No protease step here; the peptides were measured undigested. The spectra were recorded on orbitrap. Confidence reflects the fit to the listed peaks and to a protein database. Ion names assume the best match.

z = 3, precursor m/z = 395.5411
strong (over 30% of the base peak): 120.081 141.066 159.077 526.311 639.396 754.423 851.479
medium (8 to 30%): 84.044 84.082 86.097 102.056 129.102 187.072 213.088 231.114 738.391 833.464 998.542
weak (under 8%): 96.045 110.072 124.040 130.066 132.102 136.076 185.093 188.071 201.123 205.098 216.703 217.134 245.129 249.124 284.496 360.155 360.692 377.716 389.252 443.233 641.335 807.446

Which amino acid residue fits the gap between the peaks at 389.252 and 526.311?
The distance between the peaks is 137.059, which fits the residue mass of histidine (H), 137.059.

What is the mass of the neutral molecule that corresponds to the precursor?
(m/z − 1.00728) × 3 = 1183.601 Da.

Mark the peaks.
  851.479 y_7
  120.081 immonium F
  754.423 y_6
  639.396 y_5
  159.077 a_2
  526.311 y_4
  86.097 immonium L/I
  187.072 b_2
  213.088 int(PD)
  998.542 y_8
  102.056 immonium E
  833.464 y_7-18
  84.044 immonium E-18
  377.716 y_6^2+
  389.252 y_3
  217.134 int(FP-28)
  185.093 int(PD-28)
  110.072 immonium H
  360.155 int(FPD)
  245.129 int(FP)
  284.496 y_7^3+
  132.102 y_1

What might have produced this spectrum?
GEFPDLHRTI (very strong)